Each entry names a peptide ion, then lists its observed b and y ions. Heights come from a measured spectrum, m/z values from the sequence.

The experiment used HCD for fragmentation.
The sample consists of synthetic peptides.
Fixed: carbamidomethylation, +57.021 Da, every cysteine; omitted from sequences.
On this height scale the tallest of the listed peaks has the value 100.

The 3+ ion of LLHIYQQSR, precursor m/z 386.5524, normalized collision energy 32
175.119   21% = y1; 227.175   1% = b2; 262.151   44% = y2; 364.234   100% = b3
384.724   2% = b6++; 390.210   53% = y3; 466.241   11% = y7++; 477.318   19% = b4
518.268   20% = y4; 522.783   2% = y8++; 640.382   8% = b5; 681.331   26% = y5
768.440   1% = b6; 794.416   26% = y6

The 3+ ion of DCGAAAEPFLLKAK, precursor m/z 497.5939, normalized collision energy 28
147.113   5% = y1; 218.150   8% = y2; 230.168   1% = y4++; 276.065   39% = b2
286.710   3% = y5++; 333.086   17% = b3; 346.245   14% = y3; 360.244   1% = y6++
404.123   11% = b4; 408.771   100% = y7++; 459.329   22% = y4; 473.292   4% = y8++
475.161   15% = b5; 508.811   19% = y9++; 544.329   34% = y10++; 546.198   19% = b6
572.413   29% = y5; 579.848   14% = y11++; 608.358   75% = y12++; 675.240   13% = b7
688.374   1% = y13++; 719.481   15% = y6; 772.293   1% = b8; 816.534   78% = y7
919.361   1% = b9; 945.577   11% = y8; 1016.614   7% = y9; 1032.446   1% = b10
1087.651   3% = y10

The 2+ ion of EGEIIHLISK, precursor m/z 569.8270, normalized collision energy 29
147.113   23% = y1; 187.071   16% = b2; 234.145   69% = y2; 299.190   3% = y5++
316.114   50% = b3; 347.229   27% = y3; 355.732   8% = y6++; 396.716   1% = b7++
412.274   15% = y7++; 429.198   17% = b4; 460.313   33% = y4; 476.795   12% = y8++
505.306   33% = y9++; 542.282   4% = b5; 597.372   100% = y5; 679.341   12% = b6
710.456   83% = y6; 792.425   17% = b7; 823.540   32% = y7; 905.509   15% = b8
952.583   8% = y8; 992.541   6% = b9; 1009.604   6% = y9

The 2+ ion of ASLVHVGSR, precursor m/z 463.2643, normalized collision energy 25
159.076   5% = b2; 175.119   3% = y1; 262.151   2% = y2; 272.160   17% = b3
278.154   36% = y5++; 319.172   28% = y3; 327.688   27% = y6++; 371.229   11% = b4
384.230   34% = y7++; 418.241   32% = y4; 427.746   29% = y8++; 508.288   15% = b5
555.300   100% = y5; 607.356   13% = b6; 654.368   37% = y6; 664.378   1% = b7
751.410   1% = b8; 767.452   11% = y7; 854.484   2% = y8

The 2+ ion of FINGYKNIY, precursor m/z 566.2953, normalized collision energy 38
182.081   100% = y1; 261.160   38% = b2; 295.165   8% = y2; 375.203   8% = b3
432.224   10% = b4; 537.303   34% = y4; 595.287   5% = b5; 700.366   5% = y5
723.382   8% = b6; 757.388   5% = y6; 837.425   37% = b7; 871.431   15% = y7

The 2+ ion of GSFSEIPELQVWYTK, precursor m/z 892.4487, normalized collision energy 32
145.061   1% = b2; 147.113   3% = y1; 248.160   7% = y2; 292.129   3% = b3
379.161   4% = b4; 411.224   9% = y3; 508.204   10% = b5; 582.308   8% = y9++
597.303   23% = y4; 621.288   3% = b6; 638.850   1% = y10++; 696.372   9% = y5
824.430   5% = y6; 847.383   1% = b8; 937.514   7% = y7; 960.467   1% = b9
1066.557   3% = y8; 1163.609   100% = y9; 1276.694   10% = y10; 1405.736   3% = y11
1492.768   2% = y12

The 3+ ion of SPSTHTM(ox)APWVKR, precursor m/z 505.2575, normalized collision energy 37
175.119   72% = y1; 185.092   33% = b2; 303.214   17% = y2; 306.143   4% = b6++
343.211   42% = y5++; 378.729   4% = y6++; 379.661   3% = b7++; 402.282   35% = y3
571.300   17% = y9++; 588.362   46% = y4; 621.824   11% = y10++; 665.340   20% = y11++
670.327   3% = b12++; 685.414   100% = y5; 756.452   35% = y6; 903.487   14% = y7
1004.535   15% = y8

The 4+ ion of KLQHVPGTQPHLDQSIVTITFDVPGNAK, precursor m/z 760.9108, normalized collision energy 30
147.113   13% = y1; 486.267   100% = y5; 531.285   7% = y10++; 556.294   8% = b15+++
585.336   27% = y6; 606.372   34% = b5; 612.336   8% = b11++; 660.694   9% = b18+++
700.362   33% = y7; 726.391   10% = b13++; 761.066   22% = y21+++; 812.424   7% = y23+++
833.937   40% = b15++; 847.431   33% = y8; 890.479   41% = b16++; 940.013   30% = b17++
948.479   48% = y9; 971.514   8% = y27+++; 989.553   7% = b9; 990.537   18% = b18++
1162.610   7% = y11

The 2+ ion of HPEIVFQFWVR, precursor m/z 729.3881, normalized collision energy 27
175.119   25% = y1; 235.119   84% = b2; 364.162   5% = b3; 607.335   8% = y4
660.859   100% = y10++; 735.394   20% = y5; 882.462   35% = y6; 981.531   41% = y7
1094.615   51% = y8; 1223.657   99% = y9; 1320.710   74% = y10

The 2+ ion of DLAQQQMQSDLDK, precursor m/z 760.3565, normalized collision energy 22
147.113   9% = y1; 229.118   37% = b2; 262.140   22% = y2; 300.155   35% = b3
375.224   11% = y3; 428.214   27% = b4; 490.251   13% = y4; 546.753   7% = y9++
556.273   20% = b5; 577.283   37% = y5; 610.782   56% = y10++; 646.301   100% = y11++
684.331   19% = b6; 702.843   6% = y12++; 705.341   30% = y6; 815.372   17% = b7
836.382   49% = y7; 943.430   15% = b8; 964.440   51% = y8; 1030.462   3% = b9
1092.499   63% = y9; 1145.489   6% = b10; 1220.558   22% = y10; 1258.573   6% = b11
1291.595   16% = y11; 1373.600   6% = b12